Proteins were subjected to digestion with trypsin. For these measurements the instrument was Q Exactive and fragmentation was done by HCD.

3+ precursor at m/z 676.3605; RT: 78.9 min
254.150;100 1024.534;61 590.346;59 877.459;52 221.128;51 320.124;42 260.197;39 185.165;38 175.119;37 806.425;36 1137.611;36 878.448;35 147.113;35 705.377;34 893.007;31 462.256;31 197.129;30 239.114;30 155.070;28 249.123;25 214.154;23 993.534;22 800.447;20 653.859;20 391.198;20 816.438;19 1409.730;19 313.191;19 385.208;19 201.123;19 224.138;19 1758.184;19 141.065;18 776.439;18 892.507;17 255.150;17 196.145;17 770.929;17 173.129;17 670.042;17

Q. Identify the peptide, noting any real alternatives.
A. GTLVTFGDVLFATN(deam)KSDLK - almost certain, 99%

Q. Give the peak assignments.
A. b2-18 at 141.065, y1 at 147.113, int VT-28 at 173.129, int VT at 201.123, int TF-28 at 221.128, int TF at 249.123, b3-18 at 254.150, y2 at 260.197, int FGD at 320.124, int GDVL at 385.208, y4 at 462.256, y5 at 590.346, y6 at 705.377, y7 at 806.425, y8 at 877.459, y16^2 at 878.448, y9 at 1024.534, y10 at 1137.611

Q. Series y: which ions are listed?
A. y1, y2, y4, y5, y6, y7, y8, y9, y10 and y16.

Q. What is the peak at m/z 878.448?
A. That's y16^2 at m/z 878.448, in other words the last 16 residues (VTFGDVLFATNKSDLK), charge 2+.

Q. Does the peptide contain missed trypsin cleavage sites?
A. Missed cleavages: 1; C-terminal to K15.